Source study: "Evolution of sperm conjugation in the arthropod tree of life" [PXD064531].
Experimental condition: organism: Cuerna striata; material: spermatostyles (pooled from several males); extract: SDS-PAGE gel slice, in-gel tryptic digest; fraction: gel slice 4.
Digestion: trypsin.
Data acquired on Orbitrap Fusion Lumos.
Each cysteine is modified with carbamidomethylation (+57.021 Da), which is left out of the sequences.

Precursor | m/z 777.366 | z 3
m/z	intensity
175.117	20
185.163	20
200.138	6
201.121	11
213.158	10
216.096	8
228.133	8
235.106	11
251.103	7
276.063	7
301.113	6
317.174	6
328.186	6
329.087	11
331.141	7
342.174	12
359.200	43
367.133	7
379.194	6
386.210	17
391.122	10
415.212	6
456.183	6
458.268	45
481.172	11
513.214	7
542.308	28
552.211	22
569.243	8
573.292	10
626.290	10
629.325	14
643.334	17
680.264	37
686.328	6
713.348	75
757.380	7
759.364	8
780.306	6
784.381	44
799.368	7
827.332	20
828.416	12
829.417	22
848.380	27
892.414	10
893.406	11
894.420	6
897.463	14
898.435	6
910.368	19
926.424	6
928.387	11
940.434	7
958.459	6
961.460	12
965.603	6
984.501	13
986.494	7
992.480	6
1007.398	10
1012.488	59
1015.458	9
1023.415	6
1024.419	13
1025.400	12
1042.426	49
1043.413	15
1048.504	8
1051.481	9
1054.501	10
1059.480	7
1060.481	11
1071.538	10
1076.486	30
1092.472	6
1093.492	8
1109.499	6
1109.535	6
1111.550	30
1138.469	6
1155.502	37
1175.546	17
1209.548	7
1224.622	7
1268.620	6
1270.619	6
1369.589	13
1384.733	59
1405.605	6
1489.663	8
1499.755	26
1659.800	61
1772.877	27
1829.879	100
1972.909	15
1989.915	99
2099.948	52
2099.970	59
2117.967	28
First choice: DNHNAQFTNIVDIAGM[+15.9949]DVPSR - 0.99
Mods: oxidation on M16
Theoretical neutral mass: 2329.0757 Da
Intensity explained: 39%
Backbone bonds with an ion: 15 of 20
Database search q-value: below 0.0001
Protein: NADH dehydrogenase [ubiquinone] iron-sulfur protein 3, mitochondrial (g.18776, A0A1B6ERE2)
Location: 106-126
Order not fixed by the main ion series: D1-H3, A14-M16, P19-S20
Peaks accounted for:
175.117  y1
359.200  y3
458.268  y4
573.292  y5
848.380  y8
961.460  y9
1076.486  y10
1175.546  y11
367.133  b3
481.172  b4
552.211  b5
680.264  b6
827.332  b7
928.387  b8
1042.426  b9
1155.502  b10
1369.589  b12
342.174  y3-NH3
713.348  y7-CH4SO
784.381  y8-CH4SO
897.463  y9-CH4SO
1012.488  y10-CH4SO
1059.480  y10-NH3
1270.619  y12-H2O
910.368  b8-H2O
456.183  b8-NH3++
1024.419  b9-H2O
1025.400  b9-NH3
1138.469  b10-NH3
569.243  b10-H2O++
391.122  int AGM[+15.9949]D